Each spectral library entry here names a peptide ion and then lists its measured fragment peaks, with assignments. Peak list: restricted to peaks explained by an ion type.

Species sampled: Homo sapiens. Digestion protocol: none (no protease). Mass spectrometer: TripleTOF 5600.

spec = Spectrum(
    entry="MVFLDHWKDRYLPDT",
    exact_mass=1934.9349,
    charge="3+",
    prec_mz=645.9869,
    mz=[853.424, 203.119, 332.146, 1193.611, 231.116, 902.964, 1007.522, 1330.661, 793.902, 110.072, 120.080, 1445.681, 104.052, 213.084, 1804.867, 1687.824, 908.952, 802.906, 764.398, 844.432, 779.896, 253.091, 513.256, 225.102, 879.411, 136.078, 1558.750],
    intensity=[1000, 892, 401, 314, 269, 261, 242, 202, 201, 198, 198, 181, 163, 163, 162, 157, 151, 148, 125, 124, 107, 99, 97, 96, 92, 89, 80],
    label=["y13 2+", "a2", "y3", "y9", "b2", "y14 2+", "y8", "y10", "b12-H2O 2+", "Imm-H", "Imm-F", "y11", "Imm-M", "int. PD", "y14", "y13-H2O", "b14 2+", "b12 2+", "y6", "y13-H2O 2+", "y12 2+", "int. DH", "int. FLDH", "int. DH-CO", "y7", "Imm-Y", "y12"]
)
Confidence in the match: 99%

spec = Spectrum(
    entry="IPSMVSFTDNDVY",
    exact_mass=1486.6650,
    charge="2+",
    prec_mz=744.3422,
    mz=[1207.544, 136.078, 429.218, 762.406, 1190.510, 845.413, 615.326, 863.442, 446.160],
    intensity=[1000, 503, 316, 208, 186, 171, 153, 147, 136],
    label=["b11", "Imm-Y", "b4", "b7", "y10", "b8-H2O", "b6", "b8", "int. TDND"]
)
Confidence in the match: 99%